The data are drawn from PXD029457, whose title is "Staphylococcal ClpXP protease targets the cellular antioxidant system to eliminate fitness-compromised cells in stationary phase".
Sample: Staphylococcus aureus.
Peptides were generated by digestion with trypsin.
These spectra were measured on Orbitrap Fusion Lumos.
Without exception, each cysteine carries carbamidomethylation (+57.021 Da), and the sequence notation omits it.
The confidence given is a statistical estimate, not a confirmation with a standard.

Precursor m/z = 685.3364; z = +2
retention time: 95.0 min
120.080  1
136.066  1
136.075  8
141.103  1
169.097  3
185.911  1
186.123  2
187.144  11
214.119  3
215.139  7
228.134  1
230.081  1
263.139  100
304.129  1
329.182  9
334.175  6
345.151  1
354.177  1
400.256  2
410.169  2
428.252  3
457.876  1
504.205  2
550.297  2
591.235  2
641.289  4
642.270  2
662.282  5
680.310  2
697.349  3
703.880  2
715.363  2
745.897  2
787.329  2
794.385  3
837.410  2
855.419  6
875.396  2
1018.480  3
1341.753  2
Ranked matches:
- TINVGTEGTYAPF | firm, 99%
Matched intensity: 80% | Backbone bonds with an ion: 6 of 12 | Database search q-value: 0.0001 | Cleavage: one end was not made by the enzyme | Order not fixed by the main ion series: T1-I2, G5-E7, G8-Y10, P12-F13
Labelled peaks:
imm(F) 120.080
imm(Y) 136.075
int. AP-28 141.103
int. AP 169.097
int. NV-28 186.123
a2 187.144
int. NV 214.119
b2 215.139
int. IN 228.134
y2 263.139
b3 329.182
y3 334.175
a4 400.256
b4 428.252
b7-18 697.349
b7 715.363
b9-18 855.419
b10-18 1018.480